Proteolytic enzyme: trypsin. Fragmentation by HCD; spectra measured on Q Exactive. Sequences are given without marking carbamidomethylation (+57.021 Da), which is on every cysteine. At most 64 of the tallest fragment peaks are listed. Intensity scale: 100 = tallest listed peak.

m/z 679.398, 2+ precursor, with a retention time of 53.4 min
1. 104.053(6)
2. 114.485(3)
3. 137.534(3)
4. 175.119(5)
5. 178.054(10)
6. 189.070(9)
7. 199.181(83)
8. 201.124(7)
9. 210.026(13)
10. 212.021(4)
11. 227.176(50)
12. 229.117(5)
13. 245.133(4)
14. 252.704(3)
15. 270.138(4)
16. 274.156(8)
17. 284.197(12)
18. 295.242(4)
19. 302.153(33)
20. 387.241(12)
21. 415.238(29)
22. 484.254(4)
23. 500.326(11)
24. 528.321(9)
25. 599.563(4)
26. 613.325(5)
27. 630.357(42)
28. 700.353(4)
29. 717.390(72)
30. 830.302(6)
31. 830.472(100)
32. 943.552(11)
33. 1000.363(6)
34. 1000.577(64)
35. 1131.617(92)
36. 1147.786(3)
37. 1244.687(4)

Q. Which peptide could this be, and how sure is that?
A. IIMGILSPTSGIR
How sure: 99%

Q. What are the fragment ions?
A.
m/z 175.119: y(1)
m/z 630.357: y(6)
m/z 717.390: y(7)
m/z 830.472: y(8)
m/z 943.552: y(9)
m/z 1000.577: y(10)
m/z 1131.617: y(11)
m/z 227.176: b(2)
m/z 415.238: b(4)
m/z 528.321: b(5)
m/z 613.325: y(6)-NH3
m/z 199.181: a(2)
m/z 387.241: a(4)
m/z 500.326: a(5)
m/z 189.070: int(MG)
m/z 201.124: int(LS)
m/z 245.133: int(IM)
m/z 284.197: int(GIL)
m/z 302.153: int(IMG)
m/z 104.053: M immonium

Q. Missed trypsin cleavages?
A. No.

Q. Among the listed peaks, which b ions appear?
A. b2, b4 and b5.